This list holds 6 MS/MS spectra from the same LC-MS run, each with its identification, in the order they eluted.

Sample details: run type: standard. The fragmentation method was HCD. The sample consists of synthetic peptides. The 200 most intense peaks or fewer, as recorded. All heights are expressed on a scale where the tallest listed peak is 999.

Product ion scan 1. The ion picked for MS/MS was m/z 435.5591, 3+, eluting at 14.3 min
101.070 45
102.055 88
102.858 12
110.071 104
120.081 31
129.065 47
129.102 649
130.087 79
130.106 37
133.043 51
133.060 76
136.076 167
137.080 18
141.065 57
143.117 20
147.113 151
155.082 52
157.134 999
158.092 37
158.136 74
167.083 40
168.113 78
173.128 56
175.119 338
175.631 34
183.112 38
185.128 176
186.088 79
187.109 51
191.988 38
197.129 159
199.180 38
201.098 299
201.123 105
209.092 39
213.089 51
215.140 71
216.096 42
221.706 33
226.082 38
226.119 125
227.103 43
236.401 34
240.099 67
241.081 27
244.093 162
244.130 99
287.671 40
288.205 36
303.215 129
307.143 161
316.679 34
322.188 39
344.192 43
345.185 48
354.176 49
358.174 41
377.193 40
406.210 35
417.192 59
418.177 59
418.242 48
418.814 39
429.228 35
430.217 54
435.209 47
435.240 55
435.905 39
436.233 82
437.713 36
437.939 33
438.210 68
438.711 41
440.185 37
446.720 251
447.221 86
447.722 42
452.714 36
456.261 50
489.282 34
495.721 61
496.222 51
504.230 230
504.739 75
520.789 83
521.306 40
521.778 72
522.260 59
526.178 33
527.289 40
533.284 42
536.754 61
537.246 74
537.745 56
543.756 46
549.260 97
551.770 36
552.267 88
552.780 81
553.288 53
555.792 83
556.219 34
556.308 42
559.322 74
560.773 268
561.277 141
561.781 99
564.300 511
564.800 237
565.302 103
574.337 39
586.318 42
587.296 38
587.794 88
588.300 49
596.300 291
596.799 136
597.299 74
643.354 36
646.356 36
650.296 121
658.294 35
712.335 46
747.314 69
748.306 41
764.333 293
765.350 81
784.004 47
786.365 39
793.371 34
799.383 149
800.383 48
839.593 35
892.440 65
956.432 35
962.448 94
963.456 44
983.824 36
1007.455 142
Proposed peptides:
1. AILDKNTNQC[Carbamidomethyl]K (very high)
Matched peaks:
  101.070 imm(Q)
  129.102 y(1)-H2O
  130.087 y(1)-NH3
  130.106 y(1)-H2O iso1
  133.043 imm(C(cam))
  147.113 y(1)
  157.134 a(2)
  158.136 a(2) iso1
  185.128 b(2)
  307.143 y(2)
  344.192 KNT internal
  358.174 DKN internal
  417.192 y(3)-H2O
  418.177 y(3)-NH3
  437.713 y(7)-H2O++
  446.720 y(7)++
  447.221 y(7)++ iso1
  447.722 y(7)++ iso2
  495.721 y(8)-NH3++
  496.222 y(8)-NH3++ iso1
  504.230 y(8)++
  551.770 y(9)-H2O++
  560.773 y(9)++
  561.277 y(9)++ iso1
  561.781 y(9)++ iso2
  650.296 y(5)
  747.314 y(6)-NH3
  764.333 y(6)
  1007.455 y(8)

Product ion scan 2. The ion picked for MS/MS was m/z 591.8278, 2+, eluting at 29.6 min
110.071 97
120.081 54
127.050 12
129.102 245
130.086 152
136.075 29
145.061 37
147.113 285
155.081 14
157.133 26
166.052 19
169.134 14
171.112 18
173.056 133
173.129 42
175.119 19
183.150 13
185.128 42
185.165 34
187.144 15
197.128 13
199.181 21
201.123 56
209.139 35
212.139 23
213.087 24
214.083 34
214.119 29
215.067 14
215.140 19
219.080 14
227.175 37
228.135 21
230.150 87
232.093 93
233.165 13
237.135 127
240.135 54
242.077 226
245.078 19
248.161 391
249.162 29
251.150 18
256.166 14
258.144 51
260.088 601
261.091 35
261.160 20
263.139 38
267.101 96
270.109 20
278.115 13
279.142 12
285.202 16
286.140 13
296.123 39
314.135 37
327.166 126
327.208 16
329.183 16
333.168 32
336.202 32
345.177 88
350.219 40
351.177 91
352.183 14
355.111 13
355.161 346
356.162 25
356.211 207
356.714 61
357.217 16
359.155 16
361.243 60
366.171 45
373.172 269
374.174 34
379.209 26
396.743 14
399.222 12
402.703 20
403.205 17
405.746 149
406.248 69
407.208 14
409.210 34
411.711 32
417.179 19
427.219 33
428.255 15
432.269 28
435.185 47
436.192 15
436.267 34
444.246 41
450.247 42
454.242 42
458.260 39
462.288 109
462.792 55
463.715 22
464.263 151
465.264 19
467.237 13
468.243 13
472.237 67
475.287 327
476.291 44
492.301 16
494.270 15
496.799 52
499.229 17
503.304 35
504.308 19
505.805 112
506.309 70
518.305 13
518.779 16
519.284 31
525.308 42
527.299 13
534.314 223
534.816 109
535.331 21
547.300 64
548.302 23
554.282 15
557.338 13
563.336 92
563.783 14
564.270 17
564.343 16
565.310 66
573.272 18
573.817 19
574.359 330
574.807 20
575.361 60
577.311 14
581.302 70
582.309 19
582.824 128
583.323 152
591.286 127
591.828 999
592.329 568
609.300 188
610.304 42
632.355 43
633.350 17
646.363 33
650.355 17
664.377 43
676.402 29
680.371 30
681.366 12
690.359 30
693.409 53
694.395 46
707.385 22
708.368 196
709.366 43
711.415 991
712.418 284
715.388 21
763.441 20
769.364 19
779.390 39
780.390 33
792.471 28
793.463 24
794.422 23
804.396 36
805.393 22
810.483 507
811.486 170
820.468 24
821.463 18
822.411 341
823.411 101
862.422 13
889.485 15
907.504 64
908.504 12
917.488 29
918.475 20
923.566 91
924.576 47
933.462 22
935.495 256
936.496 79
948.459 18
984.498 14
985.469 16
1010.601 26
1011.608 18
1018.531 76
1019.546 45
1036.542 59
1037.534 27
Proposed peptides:
1. DGSLVHVNITK (very high)
Matched peaks:
  110.071 imm(H)
  129.102 y(1)-H2O
  130.086 y(1)-NH3
  145.061 a(2)
  147.113 y(1)
  173.056 b(2)
  173.129 SL-CO internal
  187.144 IT-CO internal
  197.128 IT-H2O internal
  201.123 SL internal
  209.139 VH-CO internal
  214.119 VN internal
  215.140 IT internal
  228.135 NI internal
  230.150 y(2)-H2O
  232.093 a(3)
  237.135 VH internal
  240.135 GSL-H2O internal
  242.077 b(3)-H2O
  248.161 y(2)
  249.162 y(2) iso1
  258.144 GSL internal
  260.088 b(3)
  261.091 b(3) iso1
  329.183 NIT internal
  336.202 VHV internal
  345.177 a(4)
  350.219 LVH internal
  351.177 HVN internal
  352.183 HVN internal iso1
  355.161 b(4)-H2O
  356.162 b(4)-H2O iso1
  356.211 y(6)++
  356.714 y(6)++ iso1
  357.217 y(6)++ iso2
  361.243 y(3)
  373.172 b(4)
  374.174 b(4) iso1
  396.743 y(7)-H2O++
  402.703 b(8)-H2O++
  403.205 b(8)-H2O++ iso1
  405.746 y(7)++
  406.248 y(7)++ iso1
  411.711 b(8)++
  444.246 a(5)
  450.247 VHVN internal
  458.260 y(4)-NH3
  462.288 y(8)++
  462.792 y(8)++ iso1
  464.263 HVNI internal
  465.264 HVNI internal iso1
  472.237 b(5)
  475.287 y(4)
  476.291 y(4) iso1
  496.799 y(9)-H2O++
  505.805 y(9)++
  506.309 y(9)++ iso1
  518.779 b(10)++
  525.308 y(10)-H2O++
  534.314 y(10)++
  534.816 y(10)++ iso1
  574.359 y(5)
  575.361 y(5) iso1
  581.302 a(6)
  582.309 a(6) iso1
  582.824 precursor-H2O++
  583.323 precursor-H2O++ iso1
  591.828 precursor++
  592.329 precursor++ iso1
  609.300 b(6)
  610.304 b(6) iso1
  680.371 a(7)
  690.359 b(7)-H2O
  693.409 y(6)-H2O
  694.395 y(6)-NH3
  708.368 b(7)
  709.366 b(7) iso1
  711.415 y(6)
  712.418 y(6) iso1
  792.471 y(7)-H2O
  793.463 y(7)-NH3
  804.396 b(8)-H2O
  805.393 b(8)-H2O iso1
  810.483 y(7)
  811.486 y(7) iso1
  822.411 b(8)
  823.411 b(8) iso1
  907.504 a(9)
  908.504 a(9) iso1
  917.488 b(9)-H2O
  918.475 b(9)-NH3
  923.566 y(8)
  924.576 y(8) iso1
  935.495 b(9)
  936.496 b(9) iso1
  1010.601 y(9)
  1011.608 y(9) iso1
  1018.531 b(10)-H2O
  1036.542 b(10)

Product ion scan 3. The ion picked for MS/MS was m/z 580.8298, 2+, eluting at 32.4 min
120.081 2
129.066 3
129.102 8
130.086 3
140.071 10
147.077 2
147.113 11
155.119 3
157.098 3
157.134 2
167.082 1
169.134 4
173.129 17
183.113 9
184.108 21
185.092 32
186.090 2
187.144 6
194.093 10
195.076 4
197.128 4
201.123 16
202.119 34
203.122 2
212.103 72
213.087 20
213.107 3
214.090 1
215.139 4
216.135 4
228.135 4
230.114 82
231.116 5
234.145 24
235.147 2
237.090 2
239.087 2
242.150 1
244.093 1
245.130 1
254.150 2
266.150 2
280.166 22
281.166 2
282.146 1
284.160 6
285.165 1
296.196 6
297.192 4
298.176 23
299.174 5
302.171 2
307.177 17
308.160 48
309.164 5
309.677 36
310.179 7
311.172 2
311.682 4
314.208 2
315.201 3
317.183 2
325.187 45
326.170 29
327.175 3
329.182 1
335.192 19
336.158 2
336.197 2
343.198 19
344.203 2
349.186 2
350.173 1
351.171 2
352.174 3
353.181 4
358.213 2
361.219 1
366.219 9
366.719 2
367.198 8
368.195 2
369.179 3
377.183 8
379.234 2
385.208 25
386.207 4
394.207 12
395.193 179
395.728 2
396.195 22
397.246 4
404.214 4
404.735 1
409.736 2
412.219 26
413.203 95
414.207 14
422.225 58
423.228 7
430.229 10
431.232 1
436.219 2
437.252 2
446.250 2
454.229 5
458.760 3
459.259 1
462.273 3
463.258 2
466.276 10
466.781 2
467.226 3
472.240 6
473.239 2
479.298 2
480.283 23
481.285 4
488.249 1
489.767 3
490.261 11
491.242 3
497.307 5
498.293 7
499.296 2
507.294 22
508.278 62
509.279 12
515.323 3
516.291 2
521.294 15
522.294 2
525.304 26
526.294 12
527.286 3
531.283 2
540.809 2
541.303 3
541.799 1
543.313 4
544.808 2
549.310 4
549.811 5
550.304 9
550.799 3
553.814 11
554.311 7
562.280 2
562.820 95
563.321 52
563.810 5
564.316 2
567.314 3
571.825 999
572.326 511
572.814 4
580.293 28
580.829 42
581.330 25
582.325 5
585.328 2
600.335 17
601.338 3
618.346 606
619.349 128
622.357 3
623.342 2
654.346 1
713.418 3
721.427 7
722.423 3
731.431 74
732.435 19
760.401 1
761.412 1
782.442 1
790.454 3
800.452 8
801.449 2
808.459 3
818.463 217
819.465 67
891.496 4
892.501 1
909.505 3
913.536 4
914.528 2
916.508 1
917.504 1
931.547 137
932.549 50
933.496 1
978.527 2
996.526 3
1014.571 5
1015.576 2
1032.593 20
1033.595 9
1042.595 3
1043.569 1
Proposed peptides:
1. QTISLPVSTSK (very high)
Matched peaks:
  129.102 y(1)-H2O
  130.086 y(1)-NH3
  147.113 y(1)
  169.134 PV-CO internal
  173.129 IS-CO internal
  183.113 IS-H2O internal
  187.144 TI-CO internal
  197.128 PV internal
  201.123 IS internal
  202.119 a(2)
  203.122 a(2) iso1
  212.103 b(2)-H2O
  213.087 b(2)-NH3
  213.107 b(2)-H2O iso1
  214.090 b(2)-NH3 iso1
  215.139 TI internal
  216.135 y(2)-H2O
  230.114 b(2)
  231.116 b(2) iso1
  234.145 y(2)
  235.147 y(2) iso1
  266.150 PVS-H2O internal
  280.166 SLP-H2O internal
  281.166 SLP-H2O internal iso1
  284.160 PVS internal
  285.165 PVS internal iso1
  296.196 ISL-H2O internal
  298.176 SLP internal
  302.171 TIS internal
  309.677 y(6)++
  310.179 y(6)++ iso1
  314.208 ISL internal
  315.201 a(3)
  317.183 y(3)-H2O
  325.187 b(3)-H2O
  326.170 b(3)-NH3
  327.175 b(3)-NH3 iso1
  335.192 y(3)
  336.197 y(3) iso1
  343.198 b(3)
  344.203 b(3) iso1
  366.219 y(7)++
  366.719 y(7)++ iso1
  385.208 PVST internal
  397.246 SLPV internal
  404.214 y(4)-H2O
  409.736 y(8)++
  412.219 b(4)-H2O
  413.203 b(4)-NH3
  414.207 b(4)-NH3 iso1
  422.225 y(4)
  423.228 y(4) iso1
  430.229 b(4)
  431.232 b(4) iso1
  466.276 y(9)++
  466.781 y(9)++ iso1
  472.240 PVSTS internal
  473.239 PVSTS internal iso1
  515.323 a(5)
  521.294 y(5)
  522.294 y(5) iso1
  525.304 b(5)-H2O
  543.313 b(5)
  571.825 precursor-H2O++
  572.326 precursor-H2O++ iso1
  580.829 precursor++
  581.330 precursor++ iso1
  600.335 y(6)-H2O
  601.338 y(6)-H2O iso1
  618.346 y(6)
  619.349 y(6) iso1
  622.357 b(6)-H2O
  623.342 b(6)-NH3
  713.418 y(7)-H2O
  721.427 b(7)-H2O
  731.431 y(7)
  732.435 y(7) iso1
  800.452 y(8)-H2O
  801.449 y(8)-H2O iso1
  808.459 b(8)-H2O
  818.463 y(8)
  819.465 y(8) iso1
  909.505 b(9)-H2O
  913.536 y(9)-H2O
  914.528 y(9)-NH3
  931.547 y(9)
  932.549 y(9) iso1
  1032.593 y(10)
  1033.595 y(10) iso1

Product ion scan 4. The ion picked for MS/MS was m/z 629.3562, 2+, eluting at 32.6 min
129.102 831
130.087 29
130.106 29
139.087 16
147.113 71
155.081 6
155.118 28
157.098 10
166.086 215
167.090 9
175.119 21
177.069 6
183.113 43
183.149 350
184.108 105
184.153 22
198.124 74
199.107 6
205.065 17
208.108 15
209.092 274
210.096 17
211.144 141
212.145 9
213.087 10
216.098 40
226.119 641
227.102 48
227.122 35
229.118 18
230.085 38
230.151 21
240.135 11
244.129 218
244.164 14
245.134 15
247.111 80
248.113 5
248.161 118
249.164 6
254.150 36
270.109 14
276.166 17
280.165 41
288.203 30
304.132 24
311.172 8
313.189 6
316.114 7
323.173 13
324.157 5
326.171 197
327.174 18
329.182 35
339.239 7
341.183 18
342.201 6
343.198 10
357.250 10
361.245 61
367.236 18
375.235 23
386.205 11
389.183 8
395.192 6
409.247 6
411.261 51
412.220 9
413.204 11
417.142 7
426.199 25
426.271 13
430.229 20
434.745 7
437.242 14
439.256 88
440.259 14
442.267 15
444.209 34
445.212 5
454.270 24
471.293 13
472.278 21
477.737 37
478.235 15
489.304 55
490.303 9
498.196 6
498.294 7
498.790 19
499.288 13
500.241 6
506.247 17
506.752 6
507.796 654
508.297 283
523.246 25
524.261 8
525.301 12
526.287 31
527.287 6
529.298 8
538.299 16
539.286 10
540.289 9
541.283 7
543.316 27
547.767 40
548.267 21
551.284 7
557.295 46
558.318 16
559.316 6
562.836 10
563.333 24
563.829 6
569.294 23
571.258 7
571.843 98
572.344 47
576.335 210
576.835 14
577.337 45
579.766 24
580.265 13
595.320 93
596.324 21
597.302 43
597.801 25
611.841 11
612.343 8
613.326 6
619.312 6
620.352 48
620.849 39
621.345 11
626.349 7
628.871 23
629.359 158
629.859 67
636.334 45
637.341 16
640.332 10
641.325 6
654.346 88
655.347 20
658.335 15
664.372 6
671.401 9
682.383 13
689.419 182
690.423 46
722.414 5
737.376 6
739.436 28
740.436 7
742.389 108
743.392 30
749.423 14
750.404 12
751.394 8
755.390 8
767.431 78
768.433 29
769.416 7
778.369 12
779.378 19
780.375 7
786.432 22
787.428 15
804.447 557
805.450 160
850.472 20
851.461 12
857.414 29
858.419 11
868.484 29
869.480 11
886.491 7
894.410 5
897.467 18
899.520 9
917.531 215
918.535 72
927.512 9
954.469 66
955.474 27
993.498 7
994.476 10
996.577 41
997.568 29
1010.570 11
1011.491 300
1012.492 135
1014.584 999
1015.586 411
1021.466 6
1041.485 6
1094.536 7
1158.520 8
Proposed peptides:
1. DKPIDISQLTK (very high)
Matched peaks:
  129.102 y(1)-H2O
  130.087 y(1)-NH3
  130.106 y(1)-H2O iso1
  147.113 y(1)
  183.149 PI-CO internal
  184.153 PI-CO internal iso1
  211.144 PI internal
  216.098 SQ internal
  226.119 b(2)-H2O
  227.102 b(2)-NH3
  227.122 b(2)-H2O iso1
  229.118 ID internal
  230.151 y(2)-H2O
  244.129 b(2)
  245.134 b(2) iso1
  248.161 y(2)
  249.164 y(2) iso1
  311.172 ISQ-H2O internal
  313.189 a(3)
  323.173 b(3)-H2O
  324.157 b(3)-NH3
  326.171 PID internal
  327.174 PID internal iso1
  329.182 ISQ internal
  339.239 KPI internal
  341.183 b(3)
  342.201 IDI internal
  343.198 QLT internal
  361.245 y(3)
  426.271 a(4)
  430.229 SQLT internal
  437.242 b(4)-NH3
  439.256 PIDI internal
  440.259 PIDI internal iso1
  442.267 ISQL internal
  444.209 DISQ internal
  445.212 DISQ internal iso1
  454.270 b(4)
  471.293 y(4)-H2O
  472.278 y(4)-NH3
  489.304 y(4)
  490.303 y(4) iso1
  498.790 y(9)-H2O++
  499.288 y(9)-H2O++ iso1
  507.796 y(9)++
  508.297 y(9)++ iso1
  526.287 PIDIS internal
  527.287 PIDIS internal iso1
  551.284 b(5)-H2O
  562.836 y(10)-H2O++
  563.333 y(10)-NH3++
  569.294 b(5)
  571.843 y(10)++
  572.344 y(10)++ iso1
  576.335 y(5)
  577.337 y(5) iso1
  620.352 precursor-H2O++
  620.849 precursor-H2O++ iso1
  621.345 precursor-H2O++ iso2
  629.359 precursor++
  629.859 precursor++ iso1
  654.346 PIDISQ internal
  655.347 PIDISQ internal iso1
  664.372 b(6)-H2O
  682.383 b(6)
  689.419 y(6)
  690.423 y(6) iso1
  751.394 b(7)-H2O
  769.416 b(7)
  786.432 y(7)-H2O
  787.428 y(7)-H2O iso1
  804.447 y(7)
  805.450 y(7) iso1
  897.467 b(8)
  899.520 y(8)-H2O
  917.531 y(8)
  918.535 y(8) iso1
  996.577 y(9)-H2O
  1014.584 y(9)
  1015.586 y(9) iso1

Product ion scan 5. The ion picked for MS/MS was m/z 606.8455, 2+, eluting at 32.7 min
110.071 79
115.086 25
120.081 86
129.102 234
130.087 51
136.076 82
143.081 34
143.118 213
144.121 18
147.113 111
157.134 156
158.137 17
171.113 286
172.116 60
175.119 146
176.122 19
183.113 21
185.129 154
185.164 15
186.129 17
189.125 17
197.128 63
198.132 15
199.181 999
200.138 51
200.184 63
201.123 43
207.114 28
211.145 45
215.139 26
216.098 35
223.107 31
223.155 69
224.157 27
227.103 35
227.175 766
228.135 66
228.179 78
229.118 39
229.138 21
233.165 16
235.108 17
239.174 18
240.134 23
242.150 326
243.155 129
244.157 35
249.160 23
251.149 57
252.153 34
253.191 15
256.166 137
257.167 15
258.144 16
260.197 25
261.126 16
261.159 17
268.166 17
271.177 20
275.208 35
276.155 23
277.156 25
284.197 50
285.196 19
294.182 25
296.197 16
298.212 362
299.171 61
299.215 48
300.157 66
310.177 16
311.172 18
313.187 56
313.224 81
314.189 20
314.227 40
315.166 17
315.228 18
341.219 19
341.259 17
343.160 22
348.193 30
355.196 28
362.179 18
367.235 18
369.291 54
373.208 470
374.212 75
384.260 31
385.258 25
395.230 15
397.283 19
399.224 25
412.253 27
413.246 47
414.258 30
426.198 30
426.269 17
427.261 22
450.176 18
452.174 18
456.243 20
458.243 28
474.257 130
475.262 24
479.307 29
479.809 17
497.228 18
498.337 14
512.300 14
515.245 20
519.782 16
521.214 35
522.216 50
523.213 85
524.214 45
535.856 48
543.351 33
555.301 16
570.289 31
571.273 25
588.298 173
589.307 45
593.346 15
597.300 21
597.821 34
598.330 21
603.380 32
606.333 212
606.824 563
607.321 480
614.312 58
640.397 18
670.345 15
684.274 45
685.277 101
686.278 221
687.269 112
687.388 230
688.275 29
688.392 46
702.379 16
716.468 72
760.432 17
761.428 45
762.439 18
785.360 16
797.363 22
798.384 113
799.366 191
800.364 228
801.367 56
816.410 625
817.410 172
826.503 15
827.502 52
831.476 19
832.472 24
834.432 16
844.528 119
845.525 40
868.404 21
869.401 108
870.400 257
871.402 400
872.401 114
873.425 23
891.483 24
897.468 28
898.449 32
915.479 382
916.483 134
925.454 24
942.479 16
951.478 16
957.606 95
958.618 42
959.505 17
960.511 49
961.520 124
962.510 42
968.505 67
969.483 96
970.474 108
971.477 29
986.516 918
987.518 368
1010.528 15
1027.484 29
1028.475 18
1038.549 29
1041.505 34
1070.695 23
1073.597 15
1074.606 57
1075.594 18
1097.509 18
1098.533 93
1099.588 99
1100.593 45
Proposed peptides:
1. LLAVEVNTPEK (very high)
Matched peaks:
  129.102 y(1)-H2O
  130.087 y(1)-NH3
  143.118 AV-CO internal
  144.121 AV-CO internal iso1
  147.113 y(1)
  157.134 LA-CO internal
  158.137 LA-CO internal iso1
  171.113 AV internal
  172.116 AV internal iso1
  185.129 LA internal
  199.181 a(2)
  200.184 a(2) iso1
  201.123 VE-CO internal
  216.098 NT internal
  227.103 PE internal
  227.175 b(2)
  228.179 b(2) iso1
  229.118 VE internal
  258.144 y(2)-H2O
  276.155 y(2)
  284.197 LAV internal
  298.212 b(3)
  299.215 b(3) iso1
  300.157 AVE internal
  315.166 VNT internal
  343.160 EVN internal
  355.196 y(3)-H2O
  373.208 y(3)
  374.212 y(3) iso1
  397.283 b(4)
  399.224 AVEV internal
  456.243 y(4)-H2O
  458.243 y(8)++
  474.257 y(4)
  475.262 y(4) iso1
  570.289 y(5)-H2O
  571.273 y(5)-NH3
  588.298 y(5)
  598.330 precursor-NH3++
  670.345 y(6)-NH3
  816.410 y(7)
  817.410 y(7) iso1
  897.468 y(8)-H2O
  898.449 y(8)-NH3
  915.479 y(8)
  916.483 y(8) iso1
  968.505 y(9)-H2O
  969.483 y(9)-NH3
  986.516 y(9)
  987.518 y(9) iso1

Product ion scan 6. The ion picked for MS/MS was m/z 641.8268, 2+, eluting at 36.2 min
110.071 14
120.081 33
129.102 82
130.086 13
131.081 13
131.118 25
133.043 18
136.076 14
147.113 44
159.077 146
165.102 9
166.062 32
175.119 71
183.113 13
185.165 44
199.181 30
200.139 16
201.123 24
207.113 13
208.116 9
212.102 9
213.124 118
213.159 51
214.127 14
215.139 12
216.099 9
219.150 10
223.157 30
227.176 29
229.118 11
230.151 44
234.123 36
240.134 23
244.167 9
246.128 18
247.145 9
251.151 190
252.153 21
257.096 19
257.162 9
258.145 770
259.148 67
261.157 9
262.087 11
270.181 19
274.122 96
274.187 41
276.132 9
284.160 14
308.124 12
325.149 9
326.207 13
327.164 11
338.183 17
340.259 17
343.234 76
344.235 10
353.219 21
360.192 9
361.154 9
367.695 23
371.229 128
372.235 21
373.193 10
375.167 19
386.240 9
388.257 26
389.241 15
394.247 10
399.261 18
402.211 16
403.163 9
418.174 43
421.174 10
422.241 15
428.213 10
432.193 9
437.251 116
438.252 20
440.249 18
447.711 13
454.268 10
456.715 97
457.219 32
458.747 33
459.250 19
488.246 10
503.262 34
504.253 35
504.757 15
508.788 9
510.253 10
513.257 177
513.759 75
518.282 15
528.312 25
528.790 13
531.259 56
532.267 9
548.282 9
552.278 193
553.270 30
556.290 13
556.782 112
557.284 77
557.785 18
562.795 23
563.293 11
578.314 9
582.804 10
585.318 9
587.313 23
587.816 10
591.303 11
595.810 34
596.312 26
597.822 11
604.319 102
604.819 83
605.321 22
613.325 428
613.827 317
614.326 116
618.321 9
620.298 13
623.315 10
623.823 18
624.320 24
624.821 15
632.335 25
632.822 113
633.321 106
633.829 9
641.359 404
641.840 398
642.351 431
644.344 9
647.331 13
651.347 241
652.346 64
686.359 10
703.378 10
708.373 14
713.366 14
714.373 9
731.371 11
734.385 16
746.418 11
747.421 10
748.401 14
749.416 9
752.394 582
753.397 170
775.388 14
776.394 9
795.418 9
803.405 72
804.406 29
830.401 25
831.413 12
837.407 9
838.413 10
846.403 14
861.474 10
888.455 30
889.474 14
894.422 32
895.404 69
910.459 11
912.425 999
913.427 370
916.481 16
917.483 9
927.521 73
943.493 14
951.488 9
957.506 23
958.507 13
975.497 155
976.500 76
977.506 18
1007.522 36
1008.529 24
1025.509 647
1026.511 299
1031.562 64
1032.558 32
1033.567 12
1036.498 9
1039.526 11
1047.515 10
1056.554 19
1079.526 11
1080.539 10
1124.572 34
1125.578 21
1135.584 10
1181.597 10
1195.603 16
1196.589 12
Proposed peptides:
1. TGVLC[Carbamidomethyl]TVDYVR (very high)
Matched peaks:
  131.081 a(2)
  133.043 imm(C(cam))
  136.076 imm(Y)
  159.077 b(2)
  175.119 y(1)
  183.113 TV-H2O internal
  185.165 VL-CO internal
  201.123 TV internal
  213.159 VL internal
  230.151 a(3)
  240.134 b(3)-H2O
  246.128 LC[Carbamidomethyl]-CO internal
  257.162 y(2)-NH3
  258.145 b(3)
  259.148 b(3) iso1
  262.087 C[Carbamidomethyl]T internal
  270.181 GVL internal
  274.122 LC[Carbamidomethyl] internal
  274.187 y(2)
  343.234 a(4)
  344.235 a(4) iso1
  353.219 b(4)-H2O
  361.154 C[Carbamidomethyl]TV internal
  367.695 y(6)-H2O++
  371.229 b(4)
  372.235 b(4) iso1
  373.193 VLC[Carbamidomethyl] internal
  375.167 LC[Carbamidomethyl]T internal
  437.251 y(3)
  438.252 y(3) iso1
  447.711 y(7)-H2O++
  456.715 y(7)++
  457.219 y(7)++ iso1
  503.262 a(5)
  504.253 y(8)-H2O++
  504.757 y(8)-H2O++ iso1
  513.257 y(8)++
  513.759 y(8)++ iso1
  531.259 b(5)
  532.267 b(5) iso1
  552.278 y(4)
  562.795 y(9)++
  563.293 y(9)++ iso1
  591.303 y(10)++
  632.822 precursor-H2O++
  633.321 precursor-H2O++ iso1
  651.347 y(5)
  652.346 y(5) iso1
  703.378 a(7)
  713.366 b(7)-H2O
  714.373 b(7)-H2O iso1
  731.371 b(7)
  734.385 y(6)-H2O
  752.394 y(6)
  753.397 y(6) iso1
  846.403 b(8)
  894.422 y(7)-H2O
  895.404 y(7)-NH3
  912.425 y(7)
  913.427 y(7) iso1
  1025.509 y(8)
  1026.511 y(8) iso1
  1124.572 y(9)
  1125.578 y(9) iso1
  1181.597 y(10)